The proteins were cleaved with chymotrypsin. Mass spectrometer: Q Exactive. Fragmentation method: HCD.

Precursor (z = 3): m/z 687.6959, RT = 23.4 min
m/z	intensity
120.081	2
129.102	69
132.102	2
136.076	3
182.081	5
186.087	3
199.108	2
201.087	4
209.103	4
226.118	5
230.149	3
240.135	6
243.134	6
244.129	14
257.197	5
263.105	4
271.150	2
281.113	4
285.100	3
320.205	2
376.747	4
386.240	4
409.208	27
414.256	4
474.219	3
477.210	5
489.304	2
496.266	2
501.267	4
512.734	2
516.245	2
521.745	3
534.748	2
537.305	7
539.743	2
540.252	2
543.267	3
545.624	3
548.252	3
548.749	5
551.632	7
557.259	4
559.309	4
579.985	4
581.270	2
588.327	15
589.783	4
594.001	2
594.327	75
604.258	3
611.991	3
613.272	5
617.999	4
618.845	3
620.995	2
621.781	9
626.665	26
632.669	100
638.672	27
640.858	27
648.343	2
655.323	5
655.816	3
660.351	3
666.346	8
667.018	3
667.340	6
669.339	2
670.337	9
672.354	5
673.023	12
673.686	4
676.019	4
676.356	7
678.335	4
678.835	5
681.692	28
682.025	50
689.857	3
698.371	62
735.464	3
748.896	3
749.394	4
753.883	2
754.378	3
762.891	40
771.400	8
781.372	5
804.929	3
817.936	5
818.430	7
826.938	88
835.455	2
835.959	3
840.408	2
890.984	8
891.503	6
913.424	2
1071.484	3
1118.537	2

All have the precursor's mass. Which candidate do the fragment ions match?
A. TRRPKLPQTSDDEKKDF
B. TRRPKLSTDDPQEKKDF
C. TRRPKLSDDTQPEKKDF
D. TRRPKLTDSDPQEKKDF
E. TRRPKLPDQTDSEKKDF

A, TRRPKLPQTSDDEKKDF. Series b and y, matched ions: 14 for A, 11 for B, 11 for C, 11 for D and 11 for E.

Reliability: 0.99
Interpreted peaks: 281.113 -> y2 | 409.208 -> y3 | 537.305 -> y4 | 666.346 -> y5 | 781.372 -> y6 | 414.256 -> b3 | 320.205 -> b5²⁺ | 376.747 -> b6²⁺ | 489.304 -> b8²⁺ | 640.858 -> b11²⁺ | 698.371 -> b12²⁺ | 762.891 -> b13²⁺ | 826.938 -> b14²⁺ | 890.984 -> b15²⁺ | 263.105 -> y2-H2O | 735.464 -> b6-NH3 | 689.857 -> b12-NH3²⁺ | 753.883 -> b13-H2O²⁺ | 754.378 -> b13-NH3²⁺ | 817.936 -> b14-H2O²⁺ | 818.430 -> b14-NH3²⁺ | 681.692 -> parent-H2O³⁺ | 682.025 -> parent-NH3³⁺ | 226.118 -> int(PQ) | 244.129 -> int(KD) | 257.197 -> int(KK) | 386.240 -> int(EKK) | 501.267 -> int(DEKK) | 120.081 -> immonium F